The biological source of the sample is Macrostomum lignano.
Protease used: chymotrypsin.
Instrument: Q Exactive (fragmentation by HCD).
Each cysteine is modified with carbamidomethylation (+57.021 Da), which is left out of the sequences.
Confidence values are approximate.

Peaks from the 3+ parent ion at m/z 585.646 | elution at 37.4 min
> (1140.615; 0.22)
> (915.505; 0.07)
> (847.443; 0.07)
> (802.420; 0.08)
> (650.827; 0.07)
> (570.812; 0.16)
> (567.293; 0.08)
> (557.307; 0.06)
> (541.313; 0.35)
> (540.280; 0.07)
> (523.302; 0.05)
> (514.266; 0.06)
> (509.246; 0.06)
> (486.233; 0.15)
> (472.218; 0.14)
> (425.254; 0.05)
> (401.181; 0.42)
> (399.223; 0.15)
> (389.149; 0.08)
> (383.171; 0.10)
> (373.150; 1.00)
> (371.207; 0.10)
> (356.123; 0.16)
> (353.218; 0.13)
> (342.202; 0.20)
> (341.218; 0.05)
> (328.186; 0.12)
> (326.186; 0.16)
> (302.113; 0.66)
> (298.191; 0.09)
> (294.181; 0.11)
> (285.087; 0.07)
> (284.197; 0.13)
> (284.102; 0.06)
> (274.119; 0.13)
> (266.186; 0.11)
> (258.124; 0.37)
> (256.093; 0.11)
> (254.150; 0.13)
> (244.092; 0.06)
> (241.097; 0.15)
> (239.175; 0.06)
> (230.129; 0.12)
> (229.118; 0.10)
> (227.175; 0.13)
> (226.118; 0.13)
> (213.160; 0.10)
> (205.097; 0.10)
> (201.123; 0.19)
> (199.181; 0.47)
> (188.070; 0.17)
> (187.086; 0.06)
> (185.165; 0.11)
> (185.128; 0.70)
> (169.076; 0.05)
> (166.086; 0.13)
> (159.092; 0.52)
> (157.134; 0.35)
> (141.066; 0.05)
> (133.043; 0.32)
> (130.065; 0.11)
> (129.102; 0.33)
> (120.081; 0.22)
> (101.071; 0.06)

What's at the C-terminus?
Phenylalanine, symbol F.

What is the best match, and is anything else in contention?
ILDICPQIGSHGAVKF [99%]

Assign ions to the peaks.
ion	m/z
y1	166.09
y2	294.18
y8	802.42
y9	915.51
y11	1140.62
y11²⁺	570.81
y12²⁺	650.83
b2	227.18
b3	342.20
a2	199.18
Q immonium	101.07
F immonium	120.08
C(cam) immonium	133.04

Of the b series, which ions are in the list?
b2 and b3.

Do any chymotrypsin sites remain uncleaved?
1 skipped, after L2.

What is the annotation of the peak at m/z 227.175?
m/z: 227.175 | Ion: b2 | Description: the first 2 residues (IL), charge 1+